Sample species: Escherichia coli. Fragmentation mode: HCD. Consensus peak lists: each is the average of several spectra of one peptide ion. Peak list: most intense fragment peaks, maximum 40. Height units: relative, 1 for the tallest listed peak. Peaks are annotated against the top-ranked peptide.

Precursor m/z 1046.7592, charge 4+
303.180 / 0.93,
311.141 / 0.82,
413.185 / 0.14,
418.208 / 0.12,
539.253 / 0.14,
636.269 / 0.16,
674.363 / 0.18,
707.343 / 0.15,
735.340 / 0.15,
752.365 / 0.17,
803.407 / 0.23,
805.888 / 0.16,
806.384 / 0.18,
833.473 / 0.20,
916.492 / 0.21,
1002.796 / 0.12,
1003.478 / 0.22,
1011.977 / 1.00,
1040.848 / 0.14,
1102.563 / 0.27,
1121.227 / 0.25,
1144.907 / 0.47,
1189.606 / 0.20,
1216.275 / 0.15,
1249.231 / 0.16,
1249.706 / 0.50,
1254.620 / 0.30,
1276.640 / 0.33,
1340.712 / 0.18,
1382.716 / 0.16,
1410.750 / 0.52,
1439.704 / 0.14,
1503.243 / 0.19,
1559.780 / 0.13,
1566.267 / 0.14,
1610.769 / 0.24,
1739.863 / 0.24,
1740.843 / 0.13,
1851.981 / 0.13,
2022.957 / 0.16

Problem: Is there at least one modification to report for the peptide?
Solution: No modification to report.

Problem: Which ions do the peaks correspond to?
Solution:
303.180 y2
418.208 y3
674.363 y5
803.407 y6
916.492 y7
1102.563 y8
1189.606 y9
1276.640 y10
1439.704 y11
1610.769 y13
805.888 y13++
2022.957 y16
1011.977 y16++
1503.243 y25++
1559.780 y26++
1121.227 y28+++
1144.907 y29+++
311.141 b2
539.253 b4
752.365 b6
636.269 b5-NH3
735.340 b6-NH3
806.384 b7-NH3
413.185 int. PWE

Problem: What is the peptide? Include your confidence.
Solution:
#1 YFLDNVAGWILELDRGEGIPWEGNYSSWLEQKDQR, very high, 99%

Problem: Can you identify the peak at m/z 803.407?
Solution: At m/z 803.407: y6, corresponding to the last 6 residues (EQKDQR), charge 1+.

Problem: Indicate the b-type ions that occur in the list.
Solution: b2, b4 and b6.

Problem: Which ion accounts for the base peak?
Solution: m/z 1011.977 is assigned as y16++, that is, the last 16 residues (PWEGNYSSWLEQKDQR), charge 2+.

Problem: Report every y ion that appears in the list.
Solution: y2, y3, y5, y6, y7, y8, y9, y10, y11, y13, y16, y25, y26, y28 and y29.